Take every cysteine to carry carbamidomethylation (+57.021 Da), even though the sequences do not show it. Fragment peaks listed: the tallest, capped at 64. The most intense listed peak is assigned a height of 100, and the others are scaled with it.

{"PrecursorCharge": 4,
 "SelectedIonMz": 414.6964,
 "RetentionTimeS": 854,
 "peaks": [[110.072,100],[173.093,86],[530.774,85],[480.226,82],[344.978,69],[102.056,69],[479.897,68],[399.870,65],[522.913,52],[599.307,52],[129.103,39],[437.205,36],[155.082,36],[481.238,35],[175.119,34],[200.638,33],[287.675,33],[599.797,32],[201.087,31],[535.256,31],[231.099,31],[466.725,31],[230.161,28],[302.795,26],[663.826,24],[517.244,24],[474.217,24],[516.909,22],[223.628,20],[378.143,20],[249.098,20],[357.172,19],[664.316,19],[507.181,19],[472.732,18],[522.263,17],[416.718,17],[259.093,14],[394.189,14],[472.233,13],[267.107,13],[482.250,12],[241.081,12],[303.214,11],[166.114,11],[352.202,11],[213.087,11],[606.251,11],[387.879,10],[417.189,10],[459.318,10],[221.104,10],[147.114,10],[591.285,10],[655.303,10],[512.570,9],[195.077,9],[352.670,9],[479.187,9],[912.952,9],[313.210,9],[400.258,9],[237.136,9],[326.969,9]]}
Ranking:
- AEEEHVEEEDRRK, 99%
Modified residues: none | Theoretical neutral mass: 1654.7547 Da | Matched intensity: 44% | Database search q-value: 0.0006 | Order not shown by the fragments: A1-E2
What each peak is: imm H 110.072, a2+ 173.093, y8++ 530.774, imm E 102.056, y9+++ 399.870, y9++ 599.307, y1-H2O+ 129.103, y7++ 481.238, y4++ 287.675, b2+ 201.087, y3++ 230.161, y10++ 663.826, y7-NH3++ 472.732, y8-NH3++ 522.263, y6++ 416.718, y7-H2O++ 472.233, y2+ 303.214, y5++ 352.202, y3+ 459.318, y1+ 147.114, y10-NH3++ 655.303

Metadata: Organisms in this study: Mus musculus and Rattus norvegicus. Proteins were digested with trypsin. Frag. method: HCD.